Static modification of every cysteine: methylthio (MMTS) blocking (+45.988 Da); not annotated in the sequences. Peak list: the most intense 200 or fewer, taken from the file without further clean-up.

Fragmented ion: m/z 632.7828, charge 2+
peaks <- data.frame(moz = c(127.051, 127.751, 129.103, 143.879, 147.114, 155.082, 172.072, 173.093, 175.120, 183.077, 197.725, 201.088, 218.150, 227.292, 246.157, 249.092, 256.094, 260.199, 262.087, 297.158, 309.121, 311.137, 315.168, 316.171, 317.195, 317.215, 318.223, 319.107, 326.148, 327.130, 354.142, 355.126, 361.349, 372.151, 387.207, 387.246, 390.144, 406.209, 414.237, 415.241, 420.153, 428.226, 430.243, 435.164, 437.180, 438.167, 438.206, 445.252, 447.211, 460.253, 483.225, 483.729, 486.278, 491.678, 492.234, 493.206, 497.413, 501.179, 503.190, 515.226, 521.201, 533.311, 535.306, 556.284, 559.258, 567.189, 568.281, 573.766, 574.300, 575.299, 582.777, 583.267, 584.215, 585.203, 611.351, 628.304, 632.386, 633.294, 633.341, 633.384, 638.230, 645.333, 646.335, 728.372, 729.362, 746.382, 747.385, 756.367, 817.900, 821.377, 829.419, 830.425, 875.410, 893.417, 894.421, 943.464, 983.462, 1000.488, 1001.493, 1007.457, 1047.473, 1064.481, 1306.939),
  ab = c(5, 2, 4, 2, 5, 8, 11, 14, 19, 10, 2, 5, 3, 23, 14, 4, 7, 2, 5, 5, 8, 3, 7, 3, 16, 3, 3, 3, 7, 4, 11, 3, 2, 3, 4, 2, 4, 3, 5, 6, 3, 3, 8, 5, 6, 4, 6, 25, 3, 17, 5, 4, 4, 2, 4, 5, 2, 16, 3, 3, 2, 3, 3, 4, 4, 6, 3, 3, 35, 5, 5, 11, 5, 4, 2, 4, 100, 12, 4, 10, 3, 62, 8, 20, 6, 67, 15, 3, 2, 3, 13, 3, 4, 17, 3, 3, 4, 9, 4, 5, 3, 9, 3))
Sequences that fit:
1. EAGNM[Oxidation]TAEQAAR (0.99)
PTMs: oxidation on M5
Calculated mass: 1263.5514 Da
Precursor error: -0.3 ppm
Matched intensity: 54%
Cleavages seen: 10 of 11
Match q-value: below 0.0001
Measured neutral mass: 1263.551 Da
Peaks accounted for:
172.07	int. GN
173.09	a2
175.12	y1
183.08	b2-18
201.09	b2
246.16	y2
249.09	int. M[Oxidation]T
262.09	int. NM[Oxidation]
317.20	y3
319.11	int. GNM[Oxidation]
354.14	b4-18
355.13	b4-17
372.15	b4
390.14	int. AGNM[Oxidation]
420.15	int. GNM[Oxidation]T
428.23	y4-17
438.21	y8-18^2
445.25	y4
447.21	y8^2
501.18	b5-18
556.28	y5-18
559.26	y11-18^2
574.30	y5
575.30	y5+i
628.30	y6-17
645.33	y6
646.34	y6+i
728.37	y7-18
729.36	y7-17
746.38	y7
747.39	y7+i
829.42	y8-64
830.43	y8-64+i
875.41	y8-18
893.42	y8
894.42	y8+i
943.46	y9-64
1000.49	y10-64
1001.49	y10-64+i
1007.46	y9
1064.48	y10

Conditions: The sample was sourced from Arabidopsis thaliana. Sample conditions: strain: Col-0; material: seedlings, 7-day-old; extract: streptavidin pull-down of biotinylated proteins, on-bead trypsin digest. The proteins underwent trypsin digestion. Fragment spectra were generated by HCD and measured on Orbitrap Exploris 480.